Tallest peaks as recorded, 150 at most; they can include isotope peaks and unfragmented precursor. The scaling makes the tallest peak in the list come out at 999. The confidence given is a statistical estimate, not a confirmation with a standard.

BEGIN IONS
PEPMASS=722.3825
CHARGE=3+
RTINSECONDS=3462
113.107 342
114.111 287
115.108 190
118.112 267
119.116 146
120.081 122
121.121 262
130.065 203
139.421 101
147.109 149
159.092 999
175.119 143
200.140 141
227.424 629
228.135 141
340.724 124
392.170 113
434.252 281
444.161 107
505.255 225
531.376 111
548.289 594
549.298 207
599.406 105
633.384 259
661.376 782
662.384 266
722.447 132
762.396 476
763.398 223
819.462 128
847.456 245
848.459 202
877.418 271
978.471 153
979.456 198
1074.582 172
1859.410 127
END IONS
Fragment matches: 175.119 y1 +R | 392.170 y3 +C[Carbamidomethyl]G | 505.255 y4 +L | 762.396 y7 +GSI | 877.418 y8 +D | 978.471 y9 +T | 434.252 b1 +[iTRAQ8plex]-E | 548.289 b2 +N | 661.376 b3 +L | 847.456 b4 +W | 1074.582 b6 +LN | 633.384 a3 | 819.462 a4 | 200.140 int. NL-CO | 228.135 int. NL | 159.092 imm(W) | 113.107 reporter | 114.111 reporter | 115.108 reporter | 118.112 reporter | 119.116 reporter | 121.121 reporter | 662.384 b3 iso1 | 763.398 y7 iso1 | 848.459 b4 iso1
Match: [iTRAQ8plex]-ENLWLNLTDGSILC[Carbamidomethyl]GR, very high
Formula: C87[13C]7H153N26[15N]O29S
Calculated monoisotopic mass: 2164.1253 Da
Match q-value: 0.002
Source protein: Ubiquitin carboxyl-terminal hydrolase (USP5, A0A8C2N9C8)
Location: 206-221
Organism: Capra hircus
Observed mass: 2164.126 Da
Order not fixed by the main ion series: L5-N6, G10-I12, C14-G15

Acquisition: The specimen is from Capra hircus. Conditions of this sample: strain: Anhui white goat; material: ovary; itraq mix: prepubertal and pubertal ovaries. Digestion enzyme: trypsin. Spectrometer: Q Exactive HF.